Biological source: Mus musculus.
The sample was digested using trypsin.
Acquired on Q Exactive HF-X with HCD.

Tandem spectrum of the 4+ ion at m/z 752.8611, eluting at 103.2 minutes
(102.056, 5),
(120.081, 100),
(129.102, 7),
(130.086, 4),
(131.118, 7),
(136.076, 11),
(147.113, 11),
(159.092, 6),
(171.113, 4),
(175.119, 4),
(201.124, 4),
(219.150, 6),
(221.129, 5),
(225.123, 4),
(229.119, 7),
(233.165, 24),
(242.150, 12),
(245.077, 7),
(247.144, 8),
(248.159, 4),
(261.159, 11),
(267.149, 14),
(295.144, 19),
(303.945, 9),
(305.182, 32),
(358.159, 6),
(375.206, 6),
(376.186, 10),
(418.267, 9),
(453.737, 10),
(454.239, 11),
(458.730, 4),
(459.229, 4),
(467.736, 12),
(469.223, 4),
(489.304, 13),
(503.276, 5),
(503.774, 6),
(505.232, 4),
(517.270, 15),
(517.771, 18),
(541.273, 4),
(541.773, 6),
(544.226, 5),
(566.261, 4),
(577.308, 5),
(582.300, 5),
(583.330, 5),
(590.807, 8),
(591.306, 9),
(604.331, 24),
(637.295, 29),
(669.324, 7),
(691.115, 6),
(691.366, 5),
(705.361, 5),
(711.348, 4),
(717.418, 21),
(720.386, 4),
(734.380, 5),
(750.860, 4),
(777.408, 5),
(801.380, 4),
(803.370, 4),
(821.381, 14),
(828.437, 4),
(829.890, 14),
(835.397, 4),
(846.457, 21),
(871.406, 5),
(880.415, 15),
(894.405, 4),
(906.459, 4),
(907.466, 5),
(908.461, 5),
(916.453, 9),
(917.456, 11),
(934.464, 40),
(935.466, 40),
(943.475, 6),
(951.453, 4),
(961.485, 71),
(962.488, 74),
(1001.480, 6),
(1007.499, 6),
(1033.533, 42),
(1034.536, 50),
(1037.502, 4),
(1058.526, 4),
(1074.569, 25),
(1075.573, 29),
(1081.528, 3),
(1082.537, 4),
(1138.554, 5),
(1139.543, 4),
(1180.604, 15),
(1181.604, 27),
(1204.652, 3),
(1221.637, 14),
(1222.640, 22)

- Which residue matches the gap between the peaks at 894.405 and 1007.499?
  The interval measures 113.094 and matches leucine or isoleucine (L/I), residue mass 113.084.

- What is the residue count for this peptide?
  26 residues in total.

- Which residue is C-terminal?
  It is arginine (R).

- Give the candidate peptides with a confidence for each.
  FFMPAWNLEITGTYAQTEMGHGTHLR
How sure: near certain

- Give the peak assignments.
  102.056 E immonium, 120.081 F immonium, 136.076 Y immonium, 159.092 W immonium, 175.119 y1, 267.149 a2, 295.144 b2, 469.223 internal-PAWN, 505.232 b4-H2O, 583.330 y5, 669.324 y12 2+, 711.348 internal-PAWNLE, 720.386 y6, 750.860 y13 2+, 777.408 y7, 801.380 y14 2+, 821.381 y15-NH3 2+, 829.890 y15 2+, 871.406 y16-H2O 2+, 880.415 y16 2+, 894.405 b7, 908.461 y8, 1001.480 y18 2+, 1007.499 b8, 1037.502 y9, 1138.554 y10
Likely also present: VAEEHAPSIVFIDEIDAIGTK (3+), giving 147.113 y1, 171.113 b2, 248.159 y2, 305.182 y3, 418.267 y4, 489.304 y5, 566.261 b5, 604.331 y6, 637.295 b6, 717.418 y7, 846.457 y8, 934.464 b9, 961.485 y9, 1033.533 b10, 1074.569 y10, 1180.604 b11, 1221.637 y11